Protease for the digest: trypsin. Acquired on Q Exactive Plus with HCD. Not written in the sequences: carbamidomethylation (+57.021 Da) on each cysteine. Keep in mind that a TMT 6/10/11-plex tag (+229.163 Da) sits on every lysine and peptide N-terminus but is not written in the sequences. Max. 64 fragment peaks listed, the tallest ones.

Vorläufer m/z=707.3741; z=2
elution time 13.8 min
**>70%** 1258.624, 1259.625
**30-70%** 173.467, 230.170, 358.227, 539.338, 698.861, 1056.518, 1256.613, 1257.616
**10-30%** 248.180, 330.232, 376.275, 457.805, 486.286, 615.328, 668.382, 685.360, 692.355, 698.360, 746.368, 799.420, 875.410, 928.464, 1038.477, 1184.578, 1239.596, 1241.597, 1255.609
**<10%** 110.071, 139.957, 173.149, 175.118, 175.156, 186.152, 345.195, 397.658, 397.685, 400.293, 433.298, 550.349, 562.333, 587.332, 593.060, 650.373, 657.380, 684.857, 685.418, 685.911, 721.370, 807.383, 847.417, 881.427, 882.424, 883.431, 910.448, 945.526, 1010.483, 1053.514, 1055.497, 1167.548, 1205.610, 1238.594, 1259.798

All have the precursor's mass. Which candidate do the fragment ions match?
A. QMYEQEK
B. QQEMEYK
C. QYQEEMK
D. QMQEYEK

Option B, QQEMEYK. Matches among the b and y ions: 4 for A, 12 for B, 4 for C and 6 for D.

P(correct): 99%
What each peak is: y1 +K at 376.275, y2 +Y at 539.338, y3 +E at 668.382, y4 +M at 799.420, y5 +E at 928.464, y6 +Q at 1056.518, b1 +Q at 358.227, b2 +Q at 486.286, b3 +E at 615.328, b4 +M at 746.368, b5 +E at 875.410, b6 +Y at 1038.477, y3-H2O at 650.373, y5-H2O at 910.448, a1 at 330.232, a3 at 587.332, a5 at 847.417, a6 at 1010.483, precursor-NH3++ at 698.861, intact tag at 230.170